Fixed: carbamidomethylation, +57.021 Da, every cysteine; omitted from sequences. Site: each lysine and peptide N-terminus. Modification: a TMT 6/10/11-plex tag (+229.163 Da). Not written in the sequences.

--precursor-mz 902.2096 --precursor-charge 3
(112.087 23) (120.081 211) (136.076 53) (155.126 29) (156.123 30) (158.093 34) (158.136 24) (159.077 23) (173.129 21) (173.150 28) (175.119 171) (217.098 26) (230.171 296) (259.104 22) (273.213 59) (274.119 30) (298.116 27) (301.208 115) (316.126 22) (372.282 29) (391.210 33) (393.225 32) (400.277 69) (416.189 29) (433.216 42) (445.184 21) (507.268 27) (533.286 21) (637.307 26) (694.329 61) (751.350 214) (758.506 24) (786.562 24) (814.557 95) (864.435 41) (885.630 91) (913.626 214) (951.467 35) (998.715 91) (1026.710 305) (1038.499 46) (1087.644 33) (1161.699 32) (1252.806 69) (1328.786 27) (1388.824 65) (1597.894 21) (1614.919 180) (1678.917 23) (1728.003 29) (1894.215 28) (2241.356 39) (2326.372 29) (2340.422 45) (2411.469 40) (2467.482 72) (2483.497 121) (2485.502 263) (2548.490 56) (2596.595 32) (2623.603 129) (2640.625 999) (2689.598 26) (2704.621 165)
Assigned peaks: 175.119 y1; 393.225 y3; 1678.917 y13; 301.208 b1; 400.277 b2; 814.557 b4; 913.626 b5; 1026.710 b6; 1252.806 b8; 1894.215 b12; 158.093 y1-NH3; 533.286 y5-CH4SO; 1161.699 y9-CH4SO; 1388.824 y11-CH4SO; 1614.919 y13-CH4SO; 1728.003 y14-CH4SO; 2241.356 y17-CH4SO; 2340.422 y18-CH4SO; 273.213 a1; 372.282 a2; 786.562 a4; 885.630 a5; 998.715 a6; 2704.621 precursor; 112.087 R-NH3 immonium; 120.081 F immonium; 230.171 intact tag
Interpretation: AVGKVIPELNGKLTGM[Oxidation]AFR
Confidence: 0.99
Alternative assignments: n/a
Calculated monoisotopic mass: 2703.6078 Da
Precursor error: -0.3 ppm
Explained intensity: 48%
Bonds covered: 9 of 18
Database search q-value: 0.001
Protein's organism: Homo sapiens
Residues whose order the peaks leave open: G3-K4, P7-E8, L9-K12, L13-M16, A17-F18

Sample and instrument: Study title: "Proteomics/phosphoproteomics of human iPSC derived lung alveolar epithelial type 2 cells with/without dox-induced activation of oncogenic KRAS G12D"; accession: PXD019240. Species of origin: Homo sapiens. Sample details: strain: iPSC line with NKX2-1 GFP and SFTPC tdTomato reporters; material: iPSC-derived alveolar epithelial type 2 cells; genotype: doxycycline-inducible KRAS G12D in AAVS1; extract: whole proteome; tmt mix: doxycycline vs vehicle. The protease here was trypsin. Instrument | Q Exactive HF-X. Multiply charged fragments may be listed at their singly charged m/z, since the data were charge-deconvoluted.